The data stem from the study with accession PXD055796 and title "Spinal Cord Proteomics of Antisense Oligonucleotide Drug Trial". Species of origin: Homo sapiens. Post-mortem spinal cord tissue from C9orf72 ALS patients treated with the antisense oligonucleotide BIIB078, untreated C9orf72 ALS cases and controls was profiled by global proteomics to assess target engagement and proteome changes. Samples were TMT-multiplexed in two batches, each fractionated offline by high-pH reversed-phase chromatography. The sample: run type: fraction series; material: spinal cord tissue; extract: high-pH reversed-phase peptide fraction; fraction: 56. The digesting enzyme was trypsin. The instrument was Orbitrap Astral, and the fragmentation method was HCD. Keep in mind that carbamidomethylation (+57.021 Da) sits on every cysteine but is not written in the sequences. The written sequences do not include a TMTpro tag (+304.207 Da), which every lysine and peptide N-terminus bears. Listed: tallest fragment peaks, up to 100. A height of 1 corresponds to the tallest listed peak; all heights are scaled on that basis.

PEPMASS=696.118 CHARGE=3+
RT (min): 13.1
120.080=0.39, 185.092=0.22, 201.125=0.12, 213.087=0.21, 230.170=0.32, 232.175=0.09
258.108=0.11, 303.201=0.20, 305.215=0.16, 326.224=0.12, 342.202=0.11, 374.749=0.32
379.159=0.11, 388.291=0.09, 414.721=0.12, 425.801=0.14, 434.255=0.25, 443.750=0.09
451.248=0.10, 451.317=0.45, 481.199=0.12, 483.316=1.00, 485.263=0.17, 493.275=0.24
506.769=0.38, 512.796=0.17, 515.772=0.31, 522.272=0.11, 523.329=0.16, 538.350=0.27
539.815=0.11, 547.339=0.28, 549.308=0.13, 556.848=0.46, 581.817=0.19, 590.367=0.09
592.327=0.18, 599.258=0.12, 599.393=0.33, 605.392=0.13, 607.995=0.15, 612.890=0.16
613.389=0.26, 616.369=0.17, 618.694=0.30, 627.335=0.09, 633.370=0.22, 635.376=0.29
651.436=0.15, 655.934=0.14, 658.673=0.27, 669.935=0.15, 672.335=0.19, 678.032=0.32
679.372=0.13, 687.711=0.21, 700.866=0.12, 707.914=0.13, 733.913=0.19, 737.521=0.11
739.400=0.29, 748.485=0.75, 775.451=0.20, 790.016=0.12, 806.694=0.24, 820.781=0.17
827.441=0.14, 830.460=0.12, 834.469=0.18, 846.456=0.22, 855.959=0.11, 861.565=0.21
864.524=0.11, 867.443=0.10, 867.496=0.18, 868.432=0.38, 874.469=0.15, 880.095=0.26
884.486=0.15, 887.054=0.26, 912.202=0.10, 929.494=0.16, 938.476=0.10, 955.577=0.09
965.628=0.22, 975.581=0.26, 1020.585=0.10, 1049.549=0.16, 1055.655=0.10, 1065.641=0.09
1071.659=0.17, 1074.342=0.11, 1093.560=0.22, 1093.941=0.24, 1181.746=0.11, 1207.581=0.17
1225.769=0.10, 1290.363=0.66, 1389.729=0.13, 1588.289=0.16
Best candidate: KLDFLIPLSK 0.99
PTMs: only the fixed ones
Chemical formula: C81[13C]21H171N15[15N]6O23
Bonds covered: 9 of 9
Species: Homo sapiens
Measured neutral mass: 2085.332 Da
Interpreted peaks: 120.08: imm(F), 305.22: tag ion, 326.22: y3^2+, 374.75: y4^2+, 425.80: b2^2+, 451.32: y1, 483.32: b3^2+, 538.35: y2, 556.85: b4^2+, 613.39: b5^2+, 651.44: y3, 669.94: b6^2+, 737.52: b1, 748.49: y4, 861.57: y5, 965.63: b3, 1225.77: b5